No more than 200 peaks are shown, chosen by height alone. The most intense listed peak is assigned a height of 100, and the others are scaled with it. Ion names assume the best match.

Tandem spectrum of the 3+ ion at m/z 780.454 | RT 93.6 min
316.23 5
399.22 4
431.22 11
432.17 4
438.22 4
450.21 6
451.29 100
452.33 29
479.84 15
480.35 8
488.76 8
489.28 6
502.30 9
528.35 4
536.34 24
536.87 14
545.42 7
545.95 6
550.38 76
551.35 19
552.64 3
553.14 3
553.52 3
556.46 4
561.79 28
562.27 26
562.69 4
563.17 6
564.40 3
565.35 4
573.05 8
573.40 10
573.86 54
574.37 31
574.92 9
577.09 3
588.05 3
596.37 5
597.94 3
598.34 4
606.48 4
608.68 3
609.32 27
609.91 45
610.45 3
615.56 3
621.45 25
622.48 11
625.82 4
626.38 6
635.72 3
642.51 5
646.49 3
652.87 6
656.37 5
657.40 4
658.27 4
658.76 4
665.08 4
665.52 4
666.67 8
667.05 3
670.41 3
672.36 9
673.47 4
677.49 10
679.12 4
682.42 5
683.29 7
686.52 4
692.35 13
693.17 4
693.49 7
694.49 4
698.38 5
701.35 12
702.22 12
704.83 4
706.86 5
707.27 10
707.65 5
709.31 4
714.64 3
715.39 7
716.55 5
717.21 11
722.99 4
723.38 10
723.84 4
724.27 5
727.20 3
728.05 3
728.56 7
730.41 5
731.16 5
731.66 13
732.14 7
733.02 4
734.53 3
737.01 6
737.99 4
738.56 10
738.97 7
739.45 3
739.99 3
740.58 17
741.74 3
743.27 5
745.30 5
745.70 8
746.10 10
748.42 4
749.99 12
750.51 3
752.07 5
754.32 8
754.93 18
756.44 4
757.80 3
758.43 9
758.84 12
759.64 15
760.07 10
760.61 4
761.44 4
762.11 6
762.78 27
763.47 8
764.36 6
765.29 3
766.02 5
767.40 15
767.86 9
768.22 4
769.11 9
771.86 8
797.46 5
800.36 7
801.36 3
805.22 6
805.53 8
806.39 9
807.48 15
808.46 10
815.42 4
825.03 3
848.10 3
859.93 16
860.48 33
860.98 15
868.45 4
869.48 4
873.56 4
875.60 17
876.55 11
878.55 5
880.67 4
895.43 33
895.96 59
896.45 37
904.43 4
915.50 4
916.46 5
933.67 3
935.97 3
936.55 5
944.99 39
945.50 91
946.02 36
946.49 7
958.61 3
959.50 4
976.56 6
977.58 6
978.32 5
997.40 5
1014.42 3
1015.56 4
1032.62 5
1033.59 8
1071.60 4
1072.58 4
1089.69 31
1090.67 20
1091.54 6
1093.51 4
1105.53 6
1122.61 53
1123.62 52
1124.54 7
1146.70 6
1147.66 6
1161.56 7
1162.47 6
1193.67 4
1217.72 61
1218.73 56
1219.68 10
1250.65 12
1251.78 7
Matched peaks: y1 = 451.29, y1 13C = 452.33, y2 = 550.38, y2 13C = 551.35, y8^2+ = 561.79, b9^2+ = 573.86, b10^2+ = 609.32, y3 = 621.45, y3 13C = 622.48, b4 = 677.49, y4 = 692.35, y4 13C = 693.17, b12^2+ = 731.66, b13^2+ = 767.40, y5 = 807.48, y5 13C = 808.46, b15^2+ = 859.93, b6 = 875.60, b6 13C = 876.55, y6 = 878.55, b16^2+ = 895.96, b17^2+ = 945.50, b7 = 976.56, b8 = 1089.69, b8 13C = 1090.67, y8 = 1122.61, b9 = 1146.70, y9 = 1193.67, b10 = 1217.72, b10 13C = 1218.73, y10 = 1250.65, y10 13C = 1251.78
Putative peptide: (+304.21)-SVDAVVTLGAPFADAAVK(+304.21) - firm
Formula: C94[13C]14H177N21[15N]4O31 | Bond coverage: 12 of 17 | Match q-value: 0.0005 | Order not fixed by the main ion series: S1-A4, P11-F12

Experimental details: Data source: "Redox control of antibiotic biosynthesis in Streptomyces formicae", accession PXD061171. Species sampled: Streptomyces formicae. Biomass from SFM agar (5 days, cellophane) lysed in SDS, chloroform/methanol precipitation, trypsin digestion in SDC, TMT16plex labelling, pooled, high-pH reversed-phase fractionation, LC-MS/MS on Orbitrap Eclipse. Recorded for this sample: material: whole-cell biomass; medium: SFM agar; time: 5 days growth. Protease: trypsin. Setup: Orbitrap Eclipse, CID. The fragment scans are low resolution (about ±0.5 m/z).